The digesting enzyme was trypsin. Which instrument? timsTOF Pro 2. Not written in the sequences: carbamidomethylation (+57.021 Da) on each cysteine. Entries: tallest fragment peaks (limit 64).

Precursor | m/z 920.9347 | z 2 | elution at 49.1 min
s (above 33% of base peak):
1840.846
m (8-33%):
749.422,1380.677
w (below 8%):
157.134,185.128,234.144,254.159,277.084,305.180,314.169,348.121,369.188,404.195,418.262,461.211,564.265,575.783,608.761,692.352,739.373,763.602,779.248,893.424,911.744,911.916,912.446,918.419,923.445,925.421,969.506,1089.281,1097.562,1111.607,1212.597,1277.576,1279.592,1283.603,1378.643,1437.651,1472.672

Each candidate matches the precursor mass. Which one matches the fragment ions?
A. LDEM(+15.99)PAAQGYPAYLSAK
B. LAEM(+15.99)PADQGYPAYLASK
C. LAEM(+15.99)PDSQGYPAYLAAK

Which one? B, LAEM(+15.99)PADQGYPAYLASK. Matched b and y ion counts: 5 for A, 12 for B and 5 for C.

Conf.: strong
Assigned peaks: 234.144: y2, 305.180: y3, 418.262: y4, 749.422: y7, 969.506: y9, 1097.562: y10, 1212.597: y11, 1283.603: y12, 1380.677: y13, 185.128: b2, 314.169: b3, 461.211: b4, 157.134: a2, 912.446: parent-NH3++, 348.121: internal-AEM(+15.99)